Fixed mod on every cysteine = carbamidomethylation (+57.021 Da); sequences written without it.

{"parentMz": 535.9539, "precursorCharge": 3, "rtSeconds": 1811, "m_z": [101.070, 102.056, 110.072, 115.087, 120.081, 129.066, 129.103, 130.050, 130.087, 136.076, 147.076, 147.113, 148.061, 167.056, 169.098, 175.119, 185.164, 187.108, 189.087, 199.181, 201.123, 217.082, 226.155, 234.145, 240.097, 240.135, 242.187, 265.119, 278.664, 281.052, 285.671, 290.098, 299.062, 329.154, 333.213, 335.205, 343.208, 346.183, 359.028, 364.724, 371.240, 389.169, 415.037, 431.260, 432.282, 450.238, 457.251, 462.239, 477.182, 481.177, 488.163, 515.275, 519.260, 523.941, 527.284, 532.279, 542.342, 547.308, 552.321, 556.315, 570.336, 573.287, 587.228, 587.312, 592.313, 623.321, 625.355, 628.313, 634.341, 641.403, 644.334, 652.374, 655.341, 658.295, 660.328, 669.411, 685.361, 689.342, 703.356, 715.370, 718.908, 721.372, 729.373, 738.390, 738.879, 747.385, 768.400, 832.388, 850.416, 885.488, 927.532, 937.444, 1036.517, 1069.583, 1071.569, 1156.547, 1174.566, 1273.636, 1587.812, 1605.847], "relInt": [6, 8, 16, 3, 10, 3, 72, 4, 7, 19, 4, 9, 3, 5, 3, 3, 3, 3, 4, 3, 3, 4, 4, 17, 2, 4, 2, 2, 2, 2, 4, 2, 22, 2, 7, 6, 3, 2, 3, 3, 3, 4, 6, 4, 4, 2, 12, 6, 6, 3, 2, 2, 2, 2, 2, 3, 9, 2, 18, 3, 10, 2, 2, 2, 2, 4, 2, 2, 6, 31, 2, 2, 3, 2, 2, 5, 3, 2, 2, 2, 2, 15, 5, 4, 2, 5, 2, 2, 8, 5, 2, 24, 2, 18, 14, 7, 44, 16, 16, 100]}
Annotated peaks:
* 1605.85 = prec
* 129.10 = y(1)-H2O
* 1174.57 = b(11)
* 937.44 = y(9)
* 552.32 = b(5)-H2O
* 234.15 = y(2)
* 1273.64 = b(12)
* 721.37 = y(7)
* 457.25 = b(4)
* 570.34 = b(5)
* 147.11 = y(1)
* 542.34 = a(5)
* 850.42 = y(8)
* 102.06 = immonium E
* 333.21 = y(3)
* 1156.55 = b(11)-H2O
* 130.09 = y(1)-NH3
* 634.34 = y(6)
* 335.21 = b(6)++
* 669.41 = b(6)
* 885.49 = b(8)
* 389.17 = internal SSDV
* 285.67 = b(5)++
* 432.28 = y(4)
* 652.37 = b(6)-NH3
* 703.36 = y(7)-H2O
* 628.31 = b(12)-H2O++
* 547.31 = y(5)
* 1036.52 = y(10)
* 329.15 = b(3)
* 290.10 = internal SSD
First choice: RDGKLVSESSDVVSK (0.99)
Elemental formula: C66H116N20O26
Matched intensity: 57%
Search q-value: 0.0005
Stretches of unproven order: R1-G3

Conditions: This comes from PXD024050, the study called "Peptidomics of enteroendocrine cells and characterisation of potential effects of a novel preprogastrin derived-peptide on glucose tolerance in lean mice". Sampled organism(s): Mus musculus. The spectra come from peptides that were not subjected to protease digestion. Instrument = Q Exactive.